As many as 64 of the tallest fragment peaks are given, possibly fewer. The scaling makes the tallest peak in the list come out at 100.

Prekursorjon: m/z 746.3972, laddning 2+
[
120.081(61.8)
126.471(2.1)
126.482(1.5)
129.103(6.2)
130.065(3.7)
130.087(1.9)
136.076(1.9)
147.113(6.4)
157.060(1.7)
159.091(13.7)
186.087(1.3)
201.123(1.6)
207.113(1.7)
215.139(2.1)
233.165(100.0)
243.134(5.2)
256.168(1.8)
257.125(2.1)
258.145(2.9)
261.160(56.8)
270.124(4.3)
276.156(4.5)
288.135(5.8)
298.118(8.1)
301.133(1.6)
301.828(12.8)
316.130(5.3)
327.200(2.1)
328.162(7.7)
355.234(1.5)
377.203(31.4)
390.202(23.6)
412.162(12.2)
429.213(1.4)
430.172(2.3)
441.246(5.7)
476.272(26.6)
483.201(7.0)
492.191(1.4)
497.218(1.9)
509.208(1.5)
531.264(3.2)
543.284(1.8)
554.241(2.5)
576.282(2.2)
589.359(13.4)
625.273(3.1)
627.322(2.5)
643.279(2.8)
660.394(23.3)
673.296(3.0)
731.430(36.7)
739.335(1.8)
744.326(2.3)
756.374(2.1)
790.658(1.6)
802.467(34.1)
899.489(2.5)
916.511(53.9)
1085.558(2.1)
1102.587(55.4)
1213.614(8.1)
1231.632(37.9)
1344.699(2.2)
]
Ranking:
1) FLEWNAAAIVTEK [99%]
PTMs: none | Share of listed intensity explained: 90% | Bonds covered: 11 of 12 | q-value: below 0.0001 | Protein's organism: Sordaria macrospora | Neutral mass: 1490.780 Da
Fragment matches: 120.081 imm F | 129.103 y(1)-H2O | 130.087 y(1)-NH3 | 147.113 y(1) | 159.091 imm W | 186.087 internal NA | 201.123 internal VT | 215.139 internal LE-CO | 233.165 a(2) | 243.134 internal LE | 256.168 internal AAI | 257.125 internal NAA | 258.145 y(2)-H2O | 261.160 b(2) | 276.156 y(2) | 288.135 internal EW-CO | 298.118 internal EW-H2O | 316.130 internal EW | 328.162 internal NAAA | 355.234 internal AAIV | 377.203 y(3) | 390.202 b(3) | 412.162 internal EWN-H2O | 429.213 internal LEW | 430.172 internal EWN | 476.272 y(4) | 543.284 y(10)-NH3++ | 576.282 b(4) | 589.359 y(5) | 660.394 y(6) | 673.296 b(5)-NH3 | 731.430 y(7) | 802.467 y(8) | 899.489 y(9)-NH3 | 916.511 y(9) | 1085.558 y(10)-NH3 | 1102.587 y(10) | 1213.614 y(11)-H2O | 1231.632 y(11)

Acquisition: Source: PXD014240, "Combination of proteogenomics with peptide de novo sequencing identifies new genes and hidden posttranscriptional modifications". The material is from Sordaria macrospora. For digestion, trypsin was used.